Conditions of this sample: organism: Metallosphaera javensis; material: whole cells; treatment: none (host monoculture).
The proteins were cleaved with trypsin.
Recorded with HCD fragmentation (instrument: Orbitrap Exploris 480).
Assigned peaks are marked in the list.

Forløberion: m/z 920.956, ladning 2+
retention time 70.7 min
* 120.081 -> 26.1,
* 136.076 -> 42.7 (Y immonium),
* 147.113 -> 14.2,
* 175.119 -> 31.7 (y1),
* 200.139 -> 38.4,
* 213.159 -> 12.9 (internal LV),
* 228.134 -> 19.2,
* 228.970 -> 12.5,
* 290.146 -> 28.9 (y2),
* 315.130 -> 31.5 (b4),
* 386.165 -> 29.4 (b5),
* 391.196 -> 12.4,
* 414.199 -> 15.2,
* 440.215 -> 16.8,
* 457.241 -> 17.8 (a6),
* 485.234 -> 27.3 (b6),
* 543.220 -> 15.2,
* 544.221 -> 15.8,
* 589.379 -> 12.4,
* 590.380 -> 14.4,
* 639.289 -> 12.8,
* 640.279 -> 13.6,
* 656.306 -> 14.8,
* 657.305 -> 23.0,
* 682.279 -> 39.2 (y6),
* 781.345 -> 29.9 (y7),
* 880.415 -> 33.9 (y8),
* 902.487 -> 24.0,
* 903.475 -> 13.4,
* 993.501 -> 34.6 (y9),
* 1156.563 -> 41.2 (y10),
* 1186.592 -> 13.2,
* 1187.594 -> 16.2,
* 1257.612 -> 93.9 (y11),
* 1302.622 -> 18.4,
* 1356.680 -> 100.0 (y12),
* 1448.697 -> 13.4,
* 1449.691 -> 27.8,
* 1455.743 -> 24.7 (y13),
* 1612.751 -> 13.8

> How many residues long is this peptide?
18 residues long.

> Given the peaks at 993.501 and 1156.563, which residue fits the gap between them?
Taking the difference yields 163.062, in agreement with tyrosine (Y), residue mass 163.063.

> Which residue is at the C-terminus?
Residue: arginine (R).

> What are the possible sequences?
1. AGADAVVTYLVVGYGDDR, probability 0.99

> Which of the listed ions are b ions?
b4, b5 and b6.

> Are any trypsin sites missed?
None were missed.

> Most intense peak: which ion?
The peak at m/z 1356.680 is the ion y12, which here means the last 12 residues (VTYLVVGYGDDR), charge 1+.

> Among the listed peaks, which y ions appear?
y1, y2, y6, y7, y8, y9, y10, y11, y12 and y13.